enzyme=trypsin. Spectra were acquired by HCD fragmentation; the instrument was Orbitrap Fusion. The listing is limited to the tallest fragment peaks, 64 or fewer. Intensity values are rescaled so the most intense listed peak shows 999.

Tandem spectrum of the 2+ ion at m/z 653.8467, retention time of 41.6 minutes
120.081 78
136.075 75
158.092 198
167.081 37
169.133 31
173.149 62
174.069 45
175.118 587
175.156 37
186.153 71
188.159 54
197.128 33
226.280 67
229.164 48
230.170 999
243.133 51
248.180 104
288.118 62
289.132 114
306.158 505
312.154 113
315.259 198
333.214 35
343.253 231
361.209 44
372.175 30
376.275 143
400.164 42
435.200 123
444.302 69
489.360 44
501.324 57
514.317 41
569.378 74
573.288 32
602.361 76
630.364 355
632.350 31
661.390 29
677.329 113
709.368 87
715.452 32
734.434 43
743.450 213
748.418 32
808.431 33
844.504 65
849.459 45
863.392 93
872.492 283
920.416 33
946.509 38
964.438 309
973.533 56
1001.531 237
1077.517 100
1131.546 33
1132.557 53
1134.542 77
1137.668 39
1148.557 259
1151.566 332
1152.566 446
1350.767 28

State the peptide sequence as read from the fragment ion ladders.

Precursor at m/z 653.8467 and 2+, hence neutral mass 1305.679 Da.

Stepping through the y ions from the C-terminus, beginning from water plus a proton (19.018):
y1 175.118: +156.100 = R
y2 306.158: +131.040 = M
y3 435.200: +129.042 = E
y5 677.329: +242.129 = perhaps E + L/I (order unknown)
y 863.392: +186.063 = perhaps W, or A + D, or E + G (order unknown)
y 964.438: +101.046 = T
End of the y ladder to MH+: 342.25 = L/I with the terminal +229.16

b series | from N-terminus | start H+ (1.007):
b1 343.253: +342.246 = L/I with the terminal +229.16
b2 444.302: +101.049 = T
b3 501.324: +57.022 = G
b4 630.364: +129.040 = E
b5 743.450: +113.086 = L/I
b6 872.492: +129.042 = E
b7 1001.531: +129.039 = E
From: last b ion; to: whole peptide (MH+ - H2O); difference: 287.14 = perhaps M + R, or T + W (order unknown)

[TMT6plex]-ITGELEEMR, calculated mass 1305.680 Da, is the peptide that was matched. Telling L from I takes more than these masses.

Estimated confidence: 99%
Matched peaks:
175.118	y1
306.158	y2
435.200	y3
677.329	y5
863.392	y7
964.438	y8
343.253	b1
444.302	b2
501.324	b3
630.364	b4
743.450	b5
872.492	b6
1001.531	b7
158.092	y1-NH3
289.132	y2-NH3
315.259	a1
715.452	a5
973.533	a7
243.133	internal EL
288.118	internal TGE
372.175	internal ELE
230.170	tag ion